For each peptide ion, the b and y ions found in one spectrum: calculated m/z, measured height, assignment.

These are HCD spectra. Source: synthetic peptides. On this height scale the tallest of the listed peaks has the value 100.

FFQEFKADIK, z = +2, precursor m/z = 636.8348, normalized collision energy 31
147.113 37 y1
260.197 100 y2
295.144 24 b2
375.224 7 y3
423.203 13 b3
446.261 14 y4
489.766 12 y8++
507.240 3 b8++
552.245 14 b4
563.301 29 y9++
574.356 15 y5
699.314 6 b5
721.424 29 y6
827.409 2 b6
850.467 42 y7
898.446 5 b7
978.525 44 y8
1013.473 50 b8
1125.594 7 y9
1126.557 7 b9

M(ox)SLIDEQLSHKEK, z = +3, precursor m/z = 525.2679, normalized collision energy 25
147.113 7 y1
235.075 27 b2
276.155 2 y2
314.674 2 y5++
348.159 16 b3
371.216 2 y6++
404.250 2 y3
435.246 4 y7++
461.243 3 b4
499.767 22 y8++
541.309 3 y4
557.280 74 y9++
576.270 3 b5
613.822 100 y10++
628.341 11 y5
649.824 3 b11++
670.364 66 y11++
713.880 41 y12++
741.425 5 y6
833.371 3 b7
1113.553 1 y9

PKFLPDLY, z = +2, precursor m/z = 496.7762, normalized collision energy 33
182.081 100 y1
226.155 25 b2
295.165 23 y2
349.697 37 b6++
373.223 28 b3
406.239 4 b7++
410.192 2 y3
486.307 44 b4
507.245 24 y4
583.360 4 b5
698.387 65 b6
811.471 29 b7
895.492 5 y7

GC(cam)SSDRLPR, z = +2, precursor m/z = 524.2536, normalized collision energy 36
175.119 50 y1
218.059 32 b2
271.182 100 y4++
272.172 39 y2
305.091 2 b3
328.696 3 y5++
385.256 17 y3
415.728 15 y7++
495.743 4 y8++
541.357 4 y4
663.252 19 b6
776.336 15 b7
873.388 11 b8

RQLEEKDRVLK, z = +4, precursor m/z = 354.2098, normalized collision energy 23
147.113 13 y1
253.501 5 y6+++
258.187 7 y4++
260.197 4 y2
285.167 100 b2
296.515 28 y7+++
315.700 15 y5++
352.525 7 b8+++
377.224 5 y9+++
379.748 25 y6++
385.547 3 b9+++
398.251 61 b3
423.242 18 b10+++
444.269 66 y7++
450.233 4 b7++
508.790 36 y8++
515.366 5 y4
527.294 57 b4
528.283 16 b8++
565.332 6 y9++
577.817 4 b9++
629.362 3 y10++
630.393 11 y5
656.336 8 b5

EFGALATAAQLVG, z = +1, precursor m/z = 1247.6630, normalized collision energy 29
405.177 42 b4
518.261 29 b5
589.298 75 b6
690.346 45 b7
761.383 84 b8
832.420 88 b9
960.479 100 b10
1073.563 95 b11

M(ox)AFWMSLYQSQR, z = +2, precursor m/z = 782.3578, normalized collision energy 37
175.119 52 y1
219.080 90 b2
366.148 90 b3
390.210 27 y3
518.268 10 y4
681.331 38 y5
794.416 31 y6
881.448 100 y7
1012.488 100 y8
1198.567 95 y9
1345.636 29 y10